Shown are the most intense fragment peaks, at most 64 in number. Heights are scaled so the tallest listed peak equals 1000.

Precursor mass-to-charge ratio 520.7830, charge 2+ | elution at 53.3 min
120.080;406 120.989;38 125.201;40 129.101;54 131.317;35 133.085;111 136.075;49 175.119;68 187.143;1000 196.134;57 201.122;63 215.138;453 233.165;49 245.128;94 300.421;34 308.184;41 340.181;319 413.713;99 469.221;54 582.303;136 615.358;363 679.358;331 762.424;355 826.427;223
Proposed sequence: TIFPLFM(+15.99)R
Reliability: firm, 99%
Monoisotopic mass: 1039.5525 Da; Error: -1.0 ppm; Share of listed intensity explained: 88%; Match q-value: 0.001; Measured neutral mass: 1039.551 Da; Order taken from the database: T1-I2, F6-M7
Matched peaks: imm(F) at 120.08, y1 at 175.12, a2 at 187.14, b2 at 215.14, FP internal at 245.13, y5-CH4SO²⁺ at 308.18, y5²⁺ at 340.18, y6²⁺ at 413.71, y3 at 469.22, y4 at 582.30, y5-CH4SO at 615.36, y5 at 679.36, y6-CH4SO at 762.42, y6 at 826.43

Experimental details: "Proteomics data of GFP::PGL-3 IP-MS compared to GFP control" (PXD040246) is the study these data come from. Taxon: Caenorhabditis elegans. Sample details: material: embryos; treatment: heat stress (26 °C); extract: GFP-Trap immunoprecipitation. Protein digestion was performed with trypsin. The spectra come from Orbitrap Exploris 480, and fragmentation was by HCD.